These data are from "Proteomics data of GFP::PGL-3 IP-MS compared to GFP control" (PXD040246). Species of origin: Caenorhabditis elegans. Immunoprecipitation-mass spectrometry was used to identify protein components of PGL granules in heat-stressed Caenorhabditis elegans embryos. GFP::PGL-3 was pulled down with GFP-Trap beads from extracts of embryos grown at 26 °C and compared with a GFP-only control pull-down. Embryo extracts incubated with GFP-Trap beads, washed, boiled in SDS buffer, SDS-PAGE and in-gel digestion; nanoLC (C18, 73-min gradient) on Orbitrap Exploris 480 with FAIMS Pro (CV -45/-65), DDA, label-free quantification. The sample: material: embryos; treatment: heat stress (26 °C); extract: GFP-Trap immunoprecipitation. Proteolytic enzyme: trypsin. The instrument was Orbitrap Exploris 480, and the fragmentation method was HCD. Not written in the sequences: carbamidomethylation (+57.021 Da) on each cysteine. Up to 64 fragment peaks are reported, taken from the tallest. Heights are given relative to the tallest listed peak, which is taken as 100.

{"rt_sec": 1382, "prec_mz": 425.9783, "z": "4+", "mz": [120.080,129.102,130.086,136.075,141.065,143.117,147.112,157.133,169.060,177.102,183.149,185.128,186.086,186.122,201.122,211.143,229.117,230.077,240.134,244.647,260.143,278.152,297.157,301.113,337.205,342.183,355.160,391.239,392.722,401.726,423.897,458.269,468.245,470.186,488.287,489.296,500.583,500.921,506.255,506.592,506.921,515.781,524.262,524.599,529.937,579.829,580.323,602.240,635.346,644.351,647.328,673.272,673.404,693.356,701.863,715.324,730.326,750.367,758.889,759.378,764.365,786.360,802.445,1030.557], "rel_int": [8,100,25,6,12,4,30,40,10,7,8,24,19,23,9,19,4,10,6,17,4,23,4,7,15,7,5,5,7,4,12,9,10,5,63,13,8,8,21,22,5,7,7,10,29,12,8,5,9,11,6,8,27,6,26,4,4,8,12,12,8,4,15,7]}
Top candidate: LANDEKDLEGKPLMK
ID confidence: 99%
Chemical formula: C73H125N19O25S
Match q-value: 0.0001
Precursor neutral mass: 1699.884 Da
Order not fixed by the main ion series: G10-K11
Peak annotations:
y_1-H2O+ 129.102
y_1-NH3+ 130.086
y_1+ 147.112
a_2+ 157.133
int(PL-CO) 183.149
b_2+ 185.128
int(AN) 186.086
int(GK) 186.122
int(DL-CO) 201.122
int(PL) 211.143
int(DL) 229.117
int(ND) 230.077
y_4++ 244.647
y_2-H2O+ 260.143
y_2+ 278.152
int(AND) 301.113
y_6++ 337.205
int(PLM) 342.183
y_3+ 391.239
y_7-H2O++ 392.722
y_7++ 401.726
y_8++ 458.269
y_12+++ 468.245
y_4+ 488.287
y_13+++ 506.255
y_13+++ isotope 506.592
y_9++ 515.781
y_14+++ 529.937
y_10++ 579.829
y_11-H2O++ 635.346
y_11++ 644.351
y_6+ 673.404
y_12-NH3++ 693.356
y_12++ 701.863
y_13-NH3++ 750.367
y_13++ 758.889
b_7+ 786.360
y_7+ 802.445
y_9+ 1030.557